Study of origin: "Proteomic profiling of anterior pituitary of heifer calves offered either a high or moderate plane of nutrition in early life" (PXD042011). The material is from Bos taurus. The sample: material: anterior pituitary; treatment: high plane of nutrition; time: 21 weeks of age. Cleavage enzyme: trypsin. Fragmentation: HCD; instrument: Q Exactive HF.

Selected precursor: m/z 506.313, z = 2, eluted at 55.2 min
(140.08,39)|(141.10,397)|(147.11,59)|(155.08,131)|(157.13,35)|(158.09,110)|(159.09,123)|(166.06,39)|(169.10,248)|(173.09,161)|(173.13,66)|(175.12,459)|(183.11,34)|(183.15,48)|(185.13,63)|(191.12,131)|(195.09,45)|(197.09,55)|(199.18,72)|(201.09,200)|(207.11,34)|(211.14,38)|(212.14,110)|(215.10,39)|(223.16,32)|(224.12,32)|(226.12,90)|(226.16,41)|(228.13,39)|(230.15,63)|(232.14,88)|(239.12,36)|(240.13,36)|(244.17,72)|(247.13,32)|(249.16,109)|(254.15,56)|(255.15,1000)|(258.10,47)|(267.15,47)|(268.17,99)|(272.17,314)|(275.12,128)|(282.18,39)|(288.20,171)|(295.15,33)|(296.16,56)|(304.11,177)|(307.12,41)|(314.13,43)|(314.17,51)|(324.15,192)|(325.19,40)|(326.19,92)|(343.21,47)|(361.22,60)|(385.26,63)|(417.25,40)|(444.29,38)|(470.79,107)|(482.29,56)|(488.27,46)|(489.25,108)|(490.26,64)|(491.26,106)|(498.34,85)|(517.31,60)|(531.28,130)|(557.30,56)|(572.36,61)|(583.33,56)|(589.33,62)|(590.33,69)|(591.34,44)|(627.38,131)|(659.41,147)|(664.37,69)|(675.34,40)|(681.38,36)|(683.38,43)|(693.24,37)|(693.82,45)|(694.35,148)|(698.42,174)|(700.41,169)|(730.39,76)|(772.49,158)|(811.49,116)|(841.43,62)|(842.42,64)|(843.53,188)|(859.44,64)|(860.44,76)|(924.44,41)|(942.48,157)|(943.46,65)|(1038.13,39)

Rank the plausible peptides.
APALSLQALK
Estimated confidence: 99%

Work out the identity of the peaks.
{"a2": 141.10, "y1": 147.11, "b2": 169.10, "a3": 212.14, "b3": 240.13, "y9++": 470.79, "y6": 659.41, "b7-NH3": 664.37, "b7": 681.38, "y7": 772.49, "y8": 843.53}
Probably co-isolated: AELAELPLR, charge 2, m/z 506.30; its peaks: y1 175.12, b2 201.09, y2 288.20, b3 314.17, y3 385.26, y4 498.34, y5 627.38, y6 698.42